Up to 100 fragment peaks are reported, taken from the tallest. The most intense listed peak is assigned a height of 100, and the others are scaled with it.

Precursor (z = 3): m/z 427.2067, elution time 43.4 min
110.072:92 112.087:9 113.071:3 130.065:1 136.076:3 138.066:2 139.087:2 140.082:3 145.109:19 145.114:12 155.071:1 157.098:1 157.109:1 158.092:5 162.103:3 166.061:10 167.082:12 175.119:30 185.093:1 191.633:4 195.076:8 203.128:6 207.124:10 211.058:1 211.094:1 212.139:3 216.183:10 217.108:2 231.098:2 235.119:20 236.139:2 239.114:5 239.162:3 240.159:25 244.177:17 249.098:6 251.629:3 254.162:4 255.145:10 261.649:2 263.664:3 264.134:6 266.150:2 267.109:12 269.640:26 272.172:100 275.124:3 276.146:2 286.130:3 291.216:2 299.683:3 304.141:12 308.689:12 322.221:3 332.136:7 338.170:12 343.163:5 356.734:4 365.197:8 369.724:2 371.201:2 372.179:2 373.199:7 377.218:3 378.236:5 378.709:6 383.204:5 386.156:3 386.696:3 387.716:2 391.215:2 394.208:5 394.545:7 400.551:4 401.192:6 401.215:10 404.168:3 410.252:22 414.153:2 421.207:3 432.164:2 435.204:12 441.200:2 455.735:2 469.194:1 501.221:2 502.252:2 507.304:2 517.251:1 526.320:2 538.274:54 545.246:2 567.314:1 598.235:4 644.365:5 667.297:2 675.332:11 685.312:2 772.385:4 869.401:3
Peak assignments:
| m/z | ion |
|---|---|
| 272.172 | y2 |
| 110.072 | immonium H |
| 538.274 | y4 |
| 175.119 | y1 |
| 269.640 | y4(2+) |
| 410.252 | b3-98 |
| 235.119 | int. PH |
| 145.109 | cleaved tag |
| 244.177 | b1 |
| 267.109 | int. HE |
| 338.170 | y5(2+) |
| 675.332 | y5 |
| 255.145 | y2-17 |
| 207.124 | int. PH-28 |
| 216.183 | a1 |
| 401.215 | y3 |
| 112.087 | immonium R-17 |
| 394.545 | p-98(3+) |
| 249.098 | int. HE-18 |
| 383.204 | y3-18 |
| 158.092 | y1-17 |
| 644.365 | b5-98 |
| 239.114 | int. HE-28 |
| 254.162 | y2-18 |
| 772.385 | y6 |
| 275.124 | int. HH |
| 386.156 | int. HHE-18 |
| 404.168 | int. HHE |
| 386.696 | y6(2+) |
| 421.207 | p-18(3+) |
| 391.215 | b6-98(2+) |
| 507.304 | b4-98 |
| 501.221 | int. PHHE |
| 455.735 | b7-98(2+) |
| 372.179 | int. PHH |
| 157.109 | y1-18 |
Match: (itraq4)-VPS(ph)PHHEPR - confident
Mods: an iTRAQ 4-plex tag on the N-terminus and phosphorylation on S3
Elemental formula: C50[13C]3H83N17[15N]O17P
Theoretical neutral mass: 1278.5992 Da
Matched intensity: 67%
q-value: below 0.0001
Observed mass: 1278.598 Da

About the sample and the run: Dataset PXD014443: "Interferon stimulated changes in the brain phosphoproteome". Taxonomy: Mus musculus. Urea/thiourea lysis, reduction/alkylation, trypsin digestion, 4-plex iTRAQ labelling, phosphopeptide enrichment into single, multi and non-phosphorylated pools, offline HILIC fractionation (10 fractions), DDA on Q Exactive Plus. The sample: material: primary astrocytes; extract: singly phosphorylated peptides; fraction: 2. The digestion used trypsin.